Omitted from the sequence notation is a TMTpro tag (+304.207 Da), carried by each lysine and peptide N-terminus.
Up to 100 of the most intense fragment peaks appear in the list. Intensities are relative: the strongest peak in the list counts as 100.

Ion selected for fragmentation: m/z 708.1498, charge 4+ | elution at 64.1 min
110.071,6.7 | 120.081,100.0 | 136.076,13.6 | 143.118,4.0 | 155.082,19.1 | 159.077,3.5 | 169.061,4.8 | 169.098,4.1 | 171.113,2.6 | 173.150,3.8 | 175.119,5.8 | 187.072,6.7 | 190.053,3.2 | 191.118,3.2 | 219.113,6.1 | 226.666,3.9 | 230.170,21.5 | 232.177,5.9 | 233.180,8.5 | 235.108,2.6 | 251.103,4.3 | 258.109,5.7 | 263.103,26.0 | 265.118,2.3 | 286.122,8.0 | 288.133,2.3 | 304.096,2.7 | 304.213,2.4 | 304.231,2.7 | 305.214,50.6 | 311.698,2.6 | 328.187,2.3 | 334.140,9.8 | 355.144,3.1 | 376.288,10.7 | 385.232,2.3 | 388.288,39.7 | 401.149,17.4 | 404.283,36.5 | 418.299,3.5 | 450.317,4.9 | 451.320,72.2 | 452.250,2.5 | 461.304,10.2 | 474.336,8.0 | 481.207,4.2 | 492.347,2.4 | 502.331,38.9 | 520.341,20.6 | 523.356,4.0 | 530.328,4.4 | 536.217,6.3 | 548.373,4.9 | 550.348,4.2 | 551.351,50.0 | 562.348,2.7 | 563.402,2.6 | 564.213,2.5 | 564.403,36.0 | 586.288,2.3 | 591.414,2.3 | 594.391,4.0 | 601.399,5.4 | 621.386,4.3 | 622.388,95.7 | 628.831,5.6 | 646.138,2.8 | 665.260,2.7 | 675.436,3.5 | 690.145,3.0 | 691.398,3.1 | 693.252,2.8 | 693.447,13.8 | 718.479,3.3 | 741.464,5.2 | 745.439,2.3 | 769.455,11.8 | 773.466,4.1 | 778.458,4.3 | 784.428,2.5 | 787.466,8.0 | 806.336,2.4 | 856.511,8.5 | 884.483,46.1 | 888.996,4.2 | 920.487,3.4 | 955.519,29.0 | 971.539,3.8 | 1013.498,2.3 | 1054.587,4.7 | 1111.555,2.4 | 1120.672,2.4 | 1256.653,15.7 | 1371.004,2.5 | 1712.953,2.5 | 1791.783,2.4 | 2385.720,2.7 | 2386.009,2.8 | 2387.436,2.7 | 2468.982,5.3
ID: VFAFDAVSKPGMDYELK
Reliability: 99%
Other possibilities: nothing close
Modifications: only the fixed ones
Elemental formula: C113[13C]21H208N22[15N]6O35S
Precursor mass error: +3.4 ppm
Taxon: Homo sapiens
Precursor neutral mass: 2828.570 Da
Identified fragments:
imm. F: 120.081
imm. Y: 136.076
internal AV-CO: 143.118
internal PG: 155.082
internal DA-CO: 159.077
internal AV: 171.113
internal DA: 187.072
internal FA-CO: 191.118
internal FA: 219.113
internal FD-CO: 235.108
internal FD: 263.103
internal PGM: 286.122
internal GMD: 304.096
intact tag: 305.214
internal AFD: 334.140
a1: 376.288
internal PGMD: 401.149
b1: 404.283
y1: 451.320
internal FAFD: 481.207
internal SK-CO: 492.347
internal SK-H2O: 502.331
internal SK: 520.341
a2: 523.356
b2: 551.351
internal PGMDY: 564.213
y2: 564.403
a3: 594.391
b3: 622.388
y8++: 628.831
y3-H2O: 675.436
internal PGMDYE: 693.252
y3: 693.447
a4: 741.464
b4: 769.455
b9-H2O++: 778.458
b9++: 787.466
y4: 856.511
b5: 884.483
b6: 955.519
y5: 971.539
b7: 1054.587
y8: 1256.653

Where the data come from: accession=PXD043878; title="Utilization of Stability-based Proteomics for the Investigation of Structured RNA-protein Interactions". Sample origin: Homo sapiens. Sample conditions: strain: LNCaP; material: nuclear lysate. The digesting enzyme was trypsin. The fragmentation method was HCD, and the measurements were made on Orbitrap Exploris 480.